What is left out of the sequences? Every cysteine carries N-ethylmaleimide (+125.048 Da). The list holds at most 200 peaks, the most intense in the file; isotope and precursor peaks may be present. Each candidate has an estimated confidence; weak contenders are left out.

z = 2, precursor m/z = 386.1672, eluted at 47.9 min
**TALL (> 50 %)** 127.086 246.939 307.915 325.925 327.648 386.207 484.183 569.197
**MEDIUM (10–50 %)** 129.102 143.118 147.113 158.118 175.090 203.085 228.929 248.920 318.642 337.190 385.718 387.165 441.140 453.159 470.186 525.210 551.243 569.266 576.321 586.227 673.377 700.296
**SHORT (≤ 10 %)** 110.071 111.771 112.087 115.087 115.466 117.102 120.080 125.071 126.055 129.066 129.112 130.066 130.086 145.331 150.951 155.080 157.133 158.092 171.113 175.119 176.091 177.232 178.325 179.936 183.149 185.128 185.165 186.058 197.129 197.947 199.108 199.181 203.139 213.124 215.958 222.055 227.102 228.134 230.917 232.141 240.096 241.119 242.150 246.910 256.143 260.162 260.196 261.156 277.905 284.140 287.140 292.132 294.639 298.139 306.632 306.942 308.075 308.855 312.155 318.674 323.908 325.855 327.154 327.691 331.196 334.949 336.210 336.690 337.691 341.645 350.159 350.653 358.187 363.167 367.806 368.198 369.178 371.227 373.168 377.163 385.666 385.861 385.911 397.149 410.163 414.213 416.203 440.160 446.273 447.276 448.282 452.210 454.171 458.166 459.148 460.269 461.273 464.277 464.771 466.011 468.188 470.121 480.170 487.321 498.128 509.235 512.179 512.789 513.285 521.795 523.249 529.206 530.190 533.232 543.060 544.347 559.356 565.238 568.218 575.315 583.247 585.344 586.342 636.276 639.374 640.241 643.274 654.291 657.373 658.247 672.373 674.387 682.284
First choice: AMVDAGLA and an aluminium ion in place of three protons (+23.958 Da), position not fixed by the fragments
Probability: 0.90
Measured neutral mass: 770.320 Da
Annotated peaks: 203.139 y2; 260.162 y3; 331.196 y4; 470.186 y5; 700.296 y7; 203.085 b2; 441.140 b4; 512.179 b5; 569.197 b6; 682.284 b7; 185.128 y2-H2O; 242.150 y3-H2O; 551.243 y6-H2O; 284.140 b3-H2O; 175.090 a2; 484.183 a5; 654.291 a7; 377.163 p-H2O++; 176.091 a2 isotope

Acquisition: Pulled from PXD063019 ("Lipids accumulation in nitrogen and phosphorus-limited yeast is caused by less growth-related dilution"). The study's record names Yarrowia lipolytica and Rhodotorula toruloides. Experimental condition: strain: IFO0880; material: cells; method: label-free data-dependent acquisition, Orbitrap Fusion Lumos. Protein cleavage by trypsin. For these spectra the fragmentation method was HCD.